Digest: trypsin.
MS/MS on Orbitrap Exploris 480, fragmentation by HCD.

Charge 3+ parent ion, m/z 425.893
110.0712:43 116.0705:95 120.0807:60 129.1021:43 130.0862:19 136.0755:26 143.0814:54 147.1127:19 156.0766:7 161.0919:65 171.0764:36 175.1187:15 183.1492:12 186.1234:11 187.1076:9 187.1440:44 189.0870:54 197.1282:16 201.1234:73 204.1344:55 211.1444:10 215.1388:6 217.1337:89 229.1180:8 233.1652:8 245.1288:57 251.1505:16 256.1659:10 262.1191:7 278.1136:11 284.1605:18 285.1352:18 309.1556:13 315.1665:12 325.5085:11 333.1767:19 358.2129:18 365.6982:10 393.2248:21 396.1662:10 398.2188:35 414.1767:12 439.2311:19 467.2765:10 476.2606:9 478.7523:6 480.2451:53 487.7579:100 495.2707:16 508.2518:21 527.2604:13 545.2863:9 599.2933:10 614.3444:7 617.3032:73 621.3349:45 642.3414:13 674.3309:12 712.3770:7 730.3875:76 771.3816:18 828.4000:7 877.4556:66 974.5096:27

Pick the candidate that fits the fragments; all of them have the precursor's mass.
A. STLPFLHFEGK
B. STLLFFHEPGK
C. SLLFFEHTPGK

A
Matched b and y fragment ions: 13 for A, 5 for B and 3 for C.

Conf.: 90%
Labelled peaks: imm(H) = 110.0712, imm(F) = 120.0807, y1-H2O+ = 129.1021, y1-NH3+ = 130.0862, y1+ = 147.1127, a2+ = 161.0919, b2-H2O+ = 171.0764, int(LP-CO) = 183.1492, y2-H2O+ = 186.1234, y2-NH3+ = 187.1076, int(TL-CO) = 187.1440, b2+ = 189.0870, int(TL-H2O) = 197.1282, y2+ = 204.1344, int(LP) = 211.1444, int(TL) = 215.1388, int(PF-CO) = 217.1337, int(PF) = 245.1288, int(LH) = 251.1505, b3-H2O+ = 284.1605, int(HF) = 285.1352, y5++ = 309.1556, y3-H2O+ = 315.1665, y8+++ = 325.5085, y3+ = 333.1767, int(LPF) = 358.2129, y6++ = 365.6982, int(HFE-H2O) = 396.1662, int(FLH) = 398.2188, int(HFE) = 414.1767, y7++ = 439.2311, y8-H2O++ = 478.7523, y4+ = 480.2451, y8++ = 487.7579, int(PFLH) = 495.2707, int(LHFE) = 527.2604, int(FLHF) = 545.2863, y5-H2O+ = 599.2933, y5+ = 617.3032, int(PFLHF) = 642.3414, y6-H2O+ = 712.3770, y6+ = 730.3875, int(PFLHFE) = 771.3816, y7+ = 877.4556, y8+ = 974.5096